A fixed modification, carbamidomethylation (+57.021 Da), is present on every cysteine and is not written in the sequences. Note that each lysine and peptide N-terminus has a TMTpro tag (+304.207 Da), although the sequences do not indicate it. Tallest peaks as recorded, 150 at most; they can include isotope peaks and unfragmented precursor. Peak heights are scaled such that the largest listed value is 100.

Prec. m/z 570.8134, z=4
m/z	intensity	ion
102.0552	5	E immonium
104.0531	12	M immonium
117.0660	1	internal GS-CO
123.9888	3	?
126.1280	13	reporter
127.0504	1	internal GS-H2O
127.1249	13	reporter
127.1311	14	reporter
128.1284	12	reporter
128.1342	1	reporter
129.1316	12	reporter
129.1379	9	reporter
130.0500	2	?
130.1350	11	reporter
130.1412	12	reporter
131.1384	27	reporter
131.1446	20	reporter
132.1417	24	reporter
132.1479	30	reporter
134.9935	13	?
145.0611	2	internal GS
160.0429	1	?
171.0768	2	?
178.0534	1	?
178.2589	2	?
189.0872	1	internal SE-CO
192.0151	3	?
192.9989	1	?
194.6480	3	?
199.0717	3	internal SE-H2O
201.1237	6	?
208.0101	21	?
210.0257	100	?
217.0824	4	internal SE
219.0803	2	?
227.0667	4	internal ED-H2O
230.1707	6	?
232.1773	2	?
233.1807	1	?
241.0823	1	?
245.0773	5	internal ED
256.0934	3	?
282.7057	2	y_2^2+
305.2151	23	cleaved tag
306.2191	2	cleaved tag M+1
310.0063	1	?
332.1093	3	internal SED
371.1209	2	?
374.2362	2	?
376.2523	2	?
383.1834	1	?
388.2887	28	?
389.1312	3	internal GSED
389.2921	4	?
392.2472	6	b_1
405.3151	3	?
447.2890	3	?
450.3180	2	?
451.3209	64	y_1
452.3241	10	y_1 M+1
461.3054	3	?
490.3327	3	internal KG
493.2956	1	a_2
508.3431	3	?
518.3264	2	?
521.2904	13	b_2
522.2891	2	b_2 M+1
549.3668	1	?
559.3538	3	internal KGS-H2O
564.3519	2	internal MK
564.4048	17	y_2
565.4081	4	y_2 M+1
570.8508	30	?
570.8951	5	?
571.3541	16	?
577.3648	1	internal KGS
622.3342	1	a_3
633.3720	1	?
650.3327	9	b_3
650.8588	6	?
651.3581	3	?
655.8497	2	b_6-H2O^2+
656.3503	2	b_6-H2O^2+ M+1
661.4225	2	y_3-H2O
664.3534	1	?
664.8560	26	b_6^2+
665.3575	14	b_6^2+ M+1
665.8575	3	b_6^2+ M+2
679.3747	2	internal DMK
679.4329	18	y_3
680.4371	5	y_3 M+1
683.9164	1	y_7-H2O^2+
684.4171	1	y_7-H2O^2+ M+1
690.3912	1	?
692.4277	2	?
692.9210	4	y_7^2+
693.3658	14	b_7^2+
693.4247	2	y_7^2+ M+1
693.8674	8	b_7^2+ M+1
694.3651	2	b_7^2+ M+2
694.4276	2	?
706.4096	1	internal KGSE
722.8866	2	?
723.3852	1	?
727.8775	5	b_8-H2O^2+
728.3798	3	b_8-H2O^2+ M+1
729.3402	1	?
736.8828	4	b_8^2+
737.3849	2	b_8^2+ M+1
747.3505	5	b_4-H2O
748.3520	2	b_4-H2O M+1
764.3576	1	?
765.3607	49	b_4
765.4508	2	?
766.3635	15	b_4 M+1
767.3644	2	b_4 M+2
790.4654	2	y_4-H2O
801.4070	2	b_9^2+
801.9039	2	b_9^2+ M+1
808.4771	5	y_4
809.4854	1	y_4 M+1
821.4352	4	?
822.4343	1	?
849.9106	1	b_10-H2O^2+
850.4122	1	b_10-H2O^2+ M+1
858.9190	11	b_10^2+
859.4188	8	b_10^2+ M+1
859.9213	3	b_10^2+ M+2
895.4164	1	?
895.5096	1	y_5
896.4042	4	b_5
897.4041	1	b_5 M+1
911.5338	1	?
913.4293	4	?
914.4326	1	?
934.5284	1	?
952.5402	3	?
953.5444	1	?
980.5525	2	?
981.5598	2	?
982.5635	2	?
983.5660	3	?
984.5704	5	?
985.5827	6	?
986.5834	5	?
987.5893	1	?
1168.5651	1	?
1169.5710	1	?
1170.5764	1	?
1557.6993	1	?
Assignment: SEEDMKGSEDLK
Conf.: confident, 99%
Runners-up: none found
Formula: C78[13C]21H165N17[15N]6O34S
Error: +4.7 ppm
Share of listed intensity explained: 64%
Backbone bonds with an ion: 11 of 11
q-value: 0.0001
Observed mass: 2279.224 Da
Order not fixed by the main ion series: none

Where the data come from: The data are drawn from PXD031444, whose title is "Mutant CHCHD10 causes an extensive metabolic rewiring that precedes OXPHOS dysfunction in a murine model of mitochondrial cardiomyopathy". Source organism: Mus musculus. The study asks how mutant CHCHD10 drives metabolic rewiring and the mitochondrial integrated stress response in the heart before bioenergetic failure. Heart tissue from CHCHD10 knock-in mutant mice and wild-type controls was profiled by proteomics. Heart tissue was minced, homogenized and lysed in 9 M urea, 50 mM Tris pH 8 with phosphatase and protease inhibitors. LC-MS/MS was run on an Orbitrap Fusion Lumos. Sample details: material: heart. Peptides were produced with trypsin as the protease. The measurements used Orbitrap Fusion Lumos as the mass spectrometer and HCD for fragmentation.